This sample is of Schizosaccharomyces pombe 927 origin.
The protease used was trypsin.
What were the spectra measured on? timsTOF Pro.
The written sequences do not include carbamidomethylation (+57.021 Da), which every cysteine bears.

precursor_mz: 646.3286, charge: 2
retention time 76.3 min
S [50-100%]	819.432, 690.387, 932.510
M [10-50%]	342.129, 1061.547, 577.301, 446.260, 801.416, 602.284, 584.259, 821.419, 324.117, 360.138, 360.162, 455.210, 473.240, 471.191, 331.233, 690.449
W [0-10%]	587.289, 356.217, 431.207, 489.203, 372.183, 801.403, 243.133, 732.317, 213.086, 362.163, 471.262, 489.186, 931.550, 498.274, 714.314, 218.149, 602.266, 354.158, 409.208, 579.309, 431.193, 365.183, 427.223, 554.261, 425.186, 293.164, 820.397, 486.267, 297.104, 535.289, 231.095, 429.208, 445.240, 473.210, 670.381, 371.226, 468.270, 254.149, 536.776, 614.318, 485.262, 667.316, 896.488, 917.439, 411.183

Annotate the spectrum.
218.149 -> y(2) | 331.233 -> y(3) | 446.260 -> y(4) | 577.301 -> y(5) | 690.387 -> y(6) | 819.432 -> y(7) | 932.510 -> y(8) | 1061.547 -> y(9) | 231.095 -> b(2) | 360.138 -> b(3) | 602.266 -> b(5) | 801.416 -> y(7)-H2O | 213.086 -> b(2)-H2O | 342.129 -> b(3)-H2O | 455.210 -> b(4)-H2O | 584.259 -> b(5)-H2O | 243.133 -> int. EL | 356.217 -> int. LEL | 431.193 -> int. MDIA | 473.240 -> int. LMDI | 485.262 -> int. ELEL | 489.203 -> int. ELMD

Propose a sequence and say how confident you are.
1) ETELELMDIAK [99%]